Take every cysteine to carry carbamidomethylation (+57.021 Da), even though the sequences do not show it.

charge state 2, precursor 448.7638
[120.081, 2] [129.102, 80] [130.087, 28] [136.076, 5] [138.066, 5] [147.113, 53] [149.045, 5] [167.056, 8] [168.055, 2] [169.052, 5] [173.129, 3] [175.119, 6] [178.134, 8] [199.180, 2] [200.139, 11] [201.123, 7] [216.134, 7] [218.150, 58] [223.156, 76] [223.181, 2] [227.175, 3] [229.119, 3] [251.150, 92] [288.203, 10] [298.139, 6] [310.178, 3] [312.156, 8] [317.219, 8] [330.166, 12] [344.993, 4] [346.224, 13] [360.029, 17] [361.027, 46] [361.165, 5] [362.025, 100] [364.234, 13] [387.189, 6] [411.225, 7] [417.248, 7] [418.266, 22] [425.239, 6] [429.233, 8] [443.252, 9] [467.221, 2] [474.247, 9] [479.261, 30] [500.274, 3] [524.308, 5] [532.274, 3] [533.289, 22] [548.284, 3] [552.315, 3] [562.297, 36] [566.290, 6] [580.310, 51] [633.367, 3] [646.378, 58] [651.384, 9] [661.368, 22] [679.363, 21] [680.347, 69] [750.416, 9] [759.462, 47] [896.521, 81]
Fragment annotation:
* 147.113 = y1 +K
* 218.150 = y2 +A
* 317.219 = y3 +V
* 418.266 = y4 +T
* 533.289 = y5 +D
* 646.378 = y6 +I
* 759.462 = y7 +L
* 251.150 = b2 +HL
* 364.234 = b3 +I
* 479.261 = b4 +D
* 580.310 = b5 +T
* 750.416 = b7 +VA
* 129.102 = y1-18
* 130.087 = y1-17
* 200.139 = y2-18
* 201.123 = y2-17
* 346.224 = b3-18
* 562.297 = b5-18
* 661.368 = b6-18
* 223.156 = a2
* 552.315 = a5
* 896.521 = precursor
* 199.180 = int LI-28
* 227.175 = int LI
* 229.119 = int ID
* 312.156 = int IDT-18
* 330.166 = int IDT
* 387.189 = int DTVA
* 429.233 = int IDTV
* 443.252 = int LIDT
Candidates:
* HLIDTVAK 99%
Calculated mass: 895.5127 Da
Cleavages seen: 7 of 7
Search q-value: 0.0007
Precursor neutral mass: 895.513 Da

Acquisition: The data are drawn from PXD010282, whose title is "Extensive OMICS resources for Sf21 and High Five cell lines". Species in the dataset: Spodoptera frugiperda and Trichoplusia ni. Sample details: strain: High Five; material: cells; extract: tryptic peptides, high pH reversed-phase prefractionated; method: MaxQuant Andromeda peak list, HCD FTMS. The digest was prepared with trypsin. These are deconvoluted peaks, so an ion of higher charge, the precursor included, can appear at its 1+ m/z.